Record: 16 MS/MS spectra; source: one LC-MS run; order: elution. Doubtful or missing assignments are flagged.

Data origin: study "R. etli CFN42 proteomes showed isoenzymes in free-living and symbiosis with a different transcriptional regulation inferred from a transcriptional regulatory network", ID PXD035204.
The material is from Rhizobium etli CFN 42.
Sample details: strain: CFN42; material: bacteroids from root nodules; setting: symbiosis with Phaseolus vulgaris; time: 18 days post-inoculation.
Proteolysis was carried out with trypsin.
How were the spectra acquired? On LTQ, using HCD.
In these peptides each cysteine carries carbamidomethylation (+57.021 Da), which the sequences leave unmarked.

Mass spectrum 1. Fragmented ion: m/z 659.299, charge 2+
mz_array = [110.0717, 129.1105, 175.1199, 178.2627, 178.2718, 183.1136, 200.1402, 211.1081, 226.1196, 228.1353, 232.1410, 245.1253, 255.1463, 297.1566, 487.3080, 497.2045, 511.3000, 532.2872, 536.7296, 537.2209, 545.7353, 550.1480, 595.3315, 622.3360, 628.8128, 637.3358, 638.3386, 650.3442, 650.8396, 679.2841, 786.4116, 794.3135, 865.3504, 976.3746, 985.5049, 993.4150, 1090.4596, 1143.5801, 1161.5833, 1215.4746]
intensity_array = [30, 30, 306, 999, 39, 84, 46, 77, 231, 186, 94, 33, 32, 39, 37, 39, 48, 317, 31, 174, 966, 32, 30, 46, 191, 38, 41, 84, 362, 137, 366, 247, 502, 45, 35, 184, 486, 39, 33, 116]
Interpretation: INPQADENTCR, 95%
Modified residues: only the fixed ones
Neutral mass: 1316.583 Da
Residues the ladder does not order: I1-N2, E7-C10
Explained peaks: y1 +R = 175.1199, y5 = 679.2841, y6 +D = 794.3135, y7 +A = 865.3504, y8 +Q = 993.4150, y8²⁺ = 497.2045, y9 +P = 1090.4596, y9²⁺ = 545.7353, b2 +IN = 228.1353, y8-NH3 = 976.3746, y9-H2O²⁺ = 536.7296, y9-NH3²⁺ = 537.2209, b2-NH3 = 211.1081, a2 = 200.1402, PQ internal = 226.1196, PQA internal = 297.1566
Probable co-eluting peptide: RATISAADAQASR, charge 2, m/z 659.35; its peaks: y5 = 532.2872, b8 = 786.4116, b10 = 985.5049, b12 = 1143.5801, y12 = 1161.5833

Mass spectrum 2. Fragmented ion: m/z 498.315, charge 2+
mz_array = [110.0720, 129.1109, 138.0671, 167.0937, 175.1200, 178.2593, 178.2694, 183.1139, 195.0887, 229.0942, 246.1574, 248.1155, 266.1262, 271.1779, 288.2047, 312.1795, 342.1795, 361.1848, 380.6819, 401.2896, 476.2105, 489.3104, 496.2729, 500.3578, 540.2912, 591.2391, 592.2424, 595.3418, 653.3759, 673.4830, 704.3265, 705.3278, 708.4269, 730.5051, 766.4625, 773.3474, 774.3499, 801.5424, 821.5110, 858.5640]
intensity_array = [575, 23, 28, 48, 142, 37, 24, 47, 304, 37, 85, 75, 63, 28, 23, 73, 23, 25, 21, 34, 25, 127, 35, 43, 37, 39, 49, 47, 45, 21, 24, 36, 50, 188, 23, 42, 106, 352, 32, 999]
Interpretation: MPIRPILR, 55%
Neutral mass: 994.615 Da
Explained peaks: y1 +R = 175.1200, y2 +L = 288.2047, y3 +I = 401.2896, b5 = 595.3418, b6 +I = 708.4269, b7 +L = 821.5110, y2-NH3 = 271.1779, prec-H2O²⁺ = 489.3104
Probable co-eluting peptide: NNLLIDHR, charge 2, m/z 497.78; its peaks: b2 = 229.0942, y2 = 312.1795, b3 = 342.1795, y4 = 540.2912, y5 = 653.3759, y6 = 766.4625

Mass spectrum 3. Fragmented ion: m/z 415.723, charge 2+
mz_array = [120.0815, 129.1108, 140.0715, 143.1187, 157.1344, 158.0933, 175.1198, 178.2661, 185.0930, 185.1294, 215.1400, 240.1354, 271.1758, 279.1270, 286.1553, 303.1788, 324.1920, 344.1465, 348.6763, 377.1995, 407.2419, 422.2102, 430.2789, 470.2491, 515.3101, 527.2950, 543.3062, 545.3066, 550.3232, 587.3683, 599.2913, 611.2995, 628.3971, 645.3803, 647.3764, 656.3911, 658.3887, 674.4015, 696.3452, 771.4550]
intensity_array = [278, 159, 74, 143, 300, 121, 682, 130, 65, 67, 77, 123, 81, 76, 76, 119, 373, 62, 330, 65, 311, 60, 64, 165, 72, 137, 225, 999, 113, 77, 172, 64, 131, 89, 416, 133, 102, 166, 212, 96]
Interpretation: DGIELQR, 75%
Neutral mass: 829.431 Da
Explained peaks: y1 +R = 175.1198, y2 +Q = 303.1788, y4 +EL = 545.3066, y5 +I = 658.3887, y1-NH3 = 158.0933, y2-NH3 = 286.1553, y4-H2O = 527.2950

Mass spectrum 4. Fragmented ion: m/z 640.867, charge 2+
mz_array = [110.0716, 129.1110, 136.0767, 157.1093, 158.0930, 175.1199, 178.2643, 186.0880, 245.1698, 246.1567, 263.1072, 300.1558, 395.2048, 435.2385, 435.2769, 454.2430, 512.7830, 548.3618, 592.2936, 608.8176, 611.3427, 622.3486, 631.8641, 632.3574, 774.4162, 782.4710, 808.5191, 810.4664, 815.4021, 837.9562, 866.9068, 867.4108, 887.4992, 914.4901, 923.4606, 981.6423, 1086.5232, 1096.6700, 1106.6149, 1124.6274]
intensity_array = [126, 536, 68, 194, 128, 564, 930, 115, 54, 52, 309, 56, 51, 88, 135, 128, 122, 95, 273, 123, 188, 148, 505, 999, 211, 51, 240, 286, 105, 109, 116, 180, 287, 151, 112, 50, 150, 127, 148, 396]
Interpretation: RPLPAGFAPQAR, 90%
Modified residues: none
Neutral mass: 1279.719 Da
Residues the ladder does not order: P2-L3, P4-A8, P9-Q10
Explained peaks: y1 +R = 175.1199, y2 +A = 246.1567, y9 = 914.4901, y11 +PL = 1124.6274, b8 = 810.4664, b11 +PQA = 1106.6149, y1-H2O = 157.1093, y1-NH3 = 158.0930, y4-NH3 = 454.2430, a8 = 782.4710, prec-H2O²⁺ = 631.8641, prec-NH3²⁺ = 632.3574

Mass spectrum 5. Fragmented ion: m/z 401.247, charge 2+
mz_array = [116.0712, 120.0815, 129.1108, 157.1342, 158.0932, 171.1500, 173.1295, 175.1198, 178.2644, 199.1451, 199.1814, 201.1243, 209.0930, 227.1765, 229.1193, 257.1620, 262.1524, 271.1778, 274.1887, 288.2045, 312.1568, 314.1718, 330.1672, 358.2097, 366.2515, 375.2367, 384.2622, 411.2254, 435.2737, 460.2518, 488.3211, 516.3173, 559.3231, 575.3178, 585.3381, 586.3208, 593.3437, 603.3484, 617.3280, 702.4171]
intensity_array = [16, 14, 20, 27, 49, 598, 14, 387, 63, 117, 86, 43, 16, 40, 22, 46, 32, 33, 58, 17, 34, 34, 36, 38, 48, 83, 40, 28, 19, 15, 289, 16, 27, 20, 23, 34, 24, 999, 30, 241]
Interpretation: VVDLTVR, 95%
Modified residues: none
Neutral mass: 800.479 Da
Residues the ladder does not order: none
Explained peaks: y1 +R = 175.1198, y2 +V = 274.1887, y3 +T = 375.2367, y4 +L = 488.3211, y5 +D = 603.3484, y6 +V = 702.4171, b2 +VV = 199.1451, b3 +D = 314.1718, y1-NH3 = 158.0932, y2-NH3 = 257.1620, y3-NH3 = 358.2097, y5-H2O = 585.3381, y5-NH3 = 586.3208, a2 = 171.1500, TV-CO internal = 173.1295, TV internal = 201.1243, DL internal = 229.1193, DLT-H2O internal = 312.1568, DLT internal = 330.1672

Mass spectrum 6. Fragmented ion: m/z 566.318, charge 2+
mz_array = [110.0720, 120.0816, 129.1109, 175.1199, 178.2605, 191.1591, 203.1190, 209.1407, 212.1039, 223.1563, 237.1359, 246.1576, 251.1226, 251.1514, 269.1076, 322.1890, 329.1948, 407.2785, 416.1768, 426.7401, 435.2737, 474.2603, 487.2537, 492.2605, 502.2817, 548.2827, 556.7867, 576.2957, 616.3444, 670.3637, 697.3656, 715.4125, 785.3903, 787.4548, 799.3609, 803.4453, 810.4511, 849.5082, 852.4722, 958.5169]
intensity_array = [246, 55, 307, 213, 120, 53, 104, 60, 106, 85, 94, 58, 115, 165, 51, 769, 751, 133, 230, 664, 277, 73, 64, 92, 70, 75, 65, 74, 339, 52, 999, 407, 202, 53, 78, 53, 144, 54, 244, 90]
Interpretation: LAHLPGVDPGR, 85%
Modified residues: none
Neutral mass: 1130.621 Da
Residues the ladder does not order: L1-A2, P5-D8, P9-G10
Explained peaks: y1 +R = 175.1199, y3 +PG = 329.1948, y7 = 697.3656, y8 +L = 810.4511, y9²⁺ +H = 474.2603, b3 +LAH = 322.1890, b4 +L = 435.2737, b8 = 803.4453, a4 = 407.2785, HL-CO internal = 223.1563, HL internal = 251.1514, Imm-H = 110.0720

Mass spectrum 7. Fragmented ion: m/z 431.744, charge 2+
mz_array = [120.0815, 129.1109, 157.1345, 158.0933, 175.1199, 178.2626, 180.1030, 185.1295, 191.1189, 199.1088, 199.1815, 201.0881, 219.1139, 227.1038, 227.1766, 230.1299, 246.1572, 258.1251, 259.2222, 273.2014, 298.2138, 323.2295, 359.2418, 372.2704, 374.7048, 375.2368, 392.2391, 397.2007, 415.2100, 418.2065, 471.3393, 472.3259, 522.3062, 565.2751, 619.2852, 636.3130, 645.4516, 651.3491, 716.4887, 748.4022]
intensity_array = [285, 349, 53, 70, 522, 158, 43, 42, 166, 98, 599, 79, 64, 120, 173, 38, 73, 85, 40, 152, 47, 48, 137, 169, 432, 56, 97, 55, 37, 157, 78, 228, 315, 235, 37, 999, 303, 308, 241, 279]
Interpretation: LIAFGADR, 75%
Neutral mass: 861.473 Da
Explained peaks: y1 +R = 175.1199, y4 +GAD = 418.2065, y5 +F = 565.2751, y6 +A = 636.3130, b2 +LI = 227.1766, b3 +A = 298.2138, y1-NH3 = 158.0933, y6-NH3 = 619.2852, a2 = 199.1815, IA-CO internal = 157.1345, IA internal = 185.1295, AF-CO internal = 191.1189, AF internal = 219.1139, Imm-F = 120.0815

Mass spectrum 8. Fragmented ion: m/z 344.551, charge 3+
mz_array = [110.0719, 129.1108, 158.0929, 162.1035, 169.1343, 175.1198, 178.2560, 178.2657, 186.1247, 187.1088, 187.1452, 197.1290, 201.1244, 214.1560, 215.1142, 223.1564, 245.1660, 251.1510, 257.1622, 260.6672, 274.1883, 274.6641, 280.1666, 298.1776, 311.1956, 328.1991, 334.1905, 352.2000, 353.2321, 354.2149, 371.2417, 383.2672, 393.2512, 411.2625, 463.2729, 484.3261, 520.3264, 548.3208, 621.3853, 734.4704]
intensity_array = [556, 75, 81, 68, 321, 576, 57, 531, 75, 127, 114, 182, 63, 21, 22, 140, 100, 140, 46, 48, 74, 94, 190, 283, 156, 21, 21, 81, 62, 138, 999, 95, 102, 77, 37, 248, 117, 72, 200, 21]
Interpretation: none found
Neutral mass: 1030.631 Da

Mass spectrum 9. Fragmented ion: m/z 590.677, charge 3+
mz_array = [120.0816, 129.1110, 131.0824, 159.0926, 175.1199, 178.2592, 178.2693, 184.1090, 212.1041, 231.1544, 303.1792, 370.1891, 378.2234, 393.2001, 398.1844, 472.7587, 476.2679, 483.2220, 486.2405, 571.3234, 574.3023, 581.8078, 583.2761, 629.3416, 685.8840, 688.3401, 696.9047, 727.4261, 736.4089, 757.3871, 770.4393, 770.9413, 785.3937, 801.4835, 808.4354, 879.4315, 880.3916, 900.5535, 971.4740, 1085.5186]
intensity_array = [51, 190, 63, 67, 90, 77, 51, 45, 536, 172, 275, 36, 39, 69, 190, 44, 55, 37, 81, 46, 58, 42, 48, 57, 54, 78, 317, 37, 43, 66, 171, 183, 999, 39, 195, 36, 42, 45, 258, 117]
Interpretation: not identified
Neutral mass: 1769.009 Da

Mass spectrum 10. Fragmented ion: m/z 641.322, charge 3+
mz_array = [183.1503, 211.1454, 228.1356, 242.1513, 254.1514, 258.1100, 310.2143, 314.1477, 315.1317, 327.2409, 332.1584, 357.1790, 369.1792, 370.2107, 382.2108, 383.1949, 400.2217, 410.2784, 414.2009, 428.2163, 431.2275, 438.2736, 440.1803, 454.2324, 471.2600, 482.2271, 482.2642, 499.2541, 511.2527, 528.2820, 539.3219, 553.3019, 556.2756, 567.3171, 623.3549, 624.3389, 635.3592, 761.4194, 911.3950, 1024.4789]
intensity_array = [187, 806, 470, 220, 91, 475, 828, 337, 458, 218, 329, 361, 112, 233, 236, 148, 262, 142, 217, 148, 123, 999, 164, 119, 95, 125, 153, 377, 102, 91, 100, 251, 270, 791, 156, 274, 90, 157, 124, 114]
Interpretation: RFFDDTELHDLASSIR, 60%
Neutral mass: 1920.944 Da
Explained peaks: y7 = 761.4194, b7 = 911.3950, b8 +L = 1024.4789

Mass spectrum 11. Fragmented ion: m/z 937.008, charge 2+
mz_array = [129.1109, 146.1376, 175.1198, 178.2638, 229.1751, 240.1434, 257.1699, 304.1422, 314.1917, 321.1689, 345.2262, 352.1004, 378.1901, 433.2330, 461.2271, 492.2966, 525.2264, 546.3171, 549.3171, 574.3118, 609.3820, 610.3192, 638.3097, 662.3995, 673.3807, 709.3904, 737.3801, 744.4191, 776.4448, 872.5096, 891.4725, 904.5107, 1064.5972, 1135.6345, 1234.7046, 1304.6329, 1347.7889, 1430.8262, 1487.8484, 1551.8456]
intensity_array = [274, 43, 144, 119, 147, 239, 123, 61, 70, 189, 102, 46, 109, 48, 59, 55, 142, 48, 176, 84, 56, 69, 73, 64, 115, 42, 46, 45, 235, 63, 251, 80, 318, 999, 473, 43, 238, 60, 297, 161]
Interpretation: not identified
Neutral mass: 1872.001 Da

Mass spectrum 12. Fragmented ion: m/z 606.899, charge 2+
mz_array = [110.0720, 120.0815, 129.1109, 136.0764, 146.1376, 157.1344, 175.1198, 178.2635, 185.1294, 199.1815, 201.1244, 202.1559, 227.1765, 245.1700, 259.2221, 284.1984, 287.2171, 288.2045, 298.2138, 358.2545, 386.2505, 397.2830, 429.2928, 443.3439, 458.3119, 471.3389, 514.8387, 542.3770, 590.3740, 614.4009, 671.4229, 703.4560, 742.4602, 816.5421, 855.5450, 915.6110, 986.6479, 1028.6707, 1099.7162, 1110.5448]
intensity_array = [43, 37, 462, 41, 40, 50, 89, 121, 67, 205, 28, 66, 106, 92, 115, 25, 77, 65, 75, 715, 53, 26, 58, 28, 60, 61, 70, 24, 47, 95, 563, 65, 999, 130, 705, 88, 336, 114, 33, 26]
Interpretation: no confident match
Neutral mass: 1211.783 Da

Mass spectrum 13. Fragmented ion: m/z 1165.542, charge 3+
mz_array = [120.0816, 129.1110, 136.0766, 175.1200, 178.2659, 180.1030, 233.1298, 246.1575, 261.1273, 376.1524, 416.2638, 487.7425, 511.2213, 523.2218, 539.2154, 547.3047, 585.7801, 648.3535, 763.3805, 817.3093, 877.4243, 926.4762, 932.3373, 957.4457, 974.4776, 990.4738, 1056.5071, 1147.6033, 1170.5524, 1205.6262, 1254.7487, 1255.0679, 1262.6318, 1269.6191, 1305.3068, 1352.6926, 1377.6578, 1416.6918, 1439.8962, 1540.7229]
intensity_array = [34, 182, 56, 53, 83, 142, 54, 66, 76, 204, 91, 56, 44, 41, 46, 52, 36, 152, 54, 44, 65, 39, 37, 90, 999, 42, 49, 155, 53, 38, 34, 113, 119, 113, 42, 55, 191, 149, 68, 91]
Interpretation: no confident match
Neutral mass: 3493.604 Da

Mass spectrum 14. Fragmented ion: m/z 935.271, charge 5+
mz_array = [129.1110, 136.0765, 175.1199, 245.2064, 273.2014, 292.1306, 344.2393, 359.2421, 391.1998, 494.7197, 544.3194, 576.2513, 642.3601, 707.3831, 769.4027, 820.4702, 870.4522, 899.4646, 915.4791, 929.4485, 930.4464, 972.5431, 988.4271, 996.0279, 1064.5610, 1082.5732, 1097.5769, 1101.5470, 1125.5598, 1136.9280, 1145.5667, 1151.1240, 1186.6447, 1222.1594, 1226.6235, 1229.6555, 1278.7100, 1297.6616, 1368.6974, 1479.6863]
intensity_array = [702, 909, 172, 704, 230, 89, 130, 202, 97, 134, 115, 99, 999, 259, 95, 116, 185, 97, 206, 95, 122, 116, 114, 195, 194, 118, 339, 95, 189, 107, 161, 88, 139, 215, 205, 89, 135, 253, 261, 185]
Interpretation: unidentified
Neutral mass: 4671.319 Da

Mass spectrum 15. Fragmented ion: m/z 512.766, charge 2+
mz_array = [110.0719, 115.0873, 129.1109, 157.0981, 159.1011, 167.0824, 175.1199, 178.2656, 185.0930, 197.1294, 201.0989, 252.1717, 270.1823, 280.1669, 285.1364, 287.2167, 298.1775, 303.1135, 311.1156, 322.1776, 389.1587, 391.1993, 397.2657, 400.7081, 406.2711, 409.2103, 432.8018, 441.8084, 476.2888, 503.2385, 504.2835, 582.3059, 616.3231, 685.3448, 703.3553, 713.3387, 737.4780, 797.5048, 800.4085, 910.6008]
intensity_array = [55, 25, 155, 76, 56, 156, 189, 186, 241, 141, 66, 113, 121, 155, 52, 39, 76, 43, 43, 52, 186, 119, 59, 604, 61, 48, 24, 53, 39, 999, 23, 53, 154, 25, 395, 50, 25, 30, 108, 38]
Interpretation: unknown
Neutral mass: 1023.517 Da

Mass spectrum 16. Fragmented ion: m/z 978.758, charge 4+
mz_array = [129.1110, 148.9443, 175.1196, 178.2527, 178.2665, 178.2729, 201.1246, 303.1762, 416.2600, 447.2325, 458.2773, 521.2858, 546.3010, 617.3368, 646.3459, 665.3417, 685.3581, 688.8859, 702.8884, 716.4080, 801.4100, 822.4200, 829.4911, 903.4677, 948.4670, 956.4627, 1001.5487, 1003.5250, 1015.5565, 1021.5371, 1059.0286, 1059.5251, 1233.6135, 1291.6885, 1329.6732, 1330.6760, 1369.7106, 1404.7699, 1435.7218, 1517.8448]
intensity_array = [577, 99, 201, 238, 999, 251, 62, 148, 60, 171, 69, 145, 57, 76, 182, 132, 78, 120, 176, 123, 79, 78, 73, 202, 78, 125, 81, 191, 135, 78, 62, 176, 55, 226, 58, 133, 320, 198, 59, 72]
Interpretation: unknown
Neutral mass: 3911.003 Da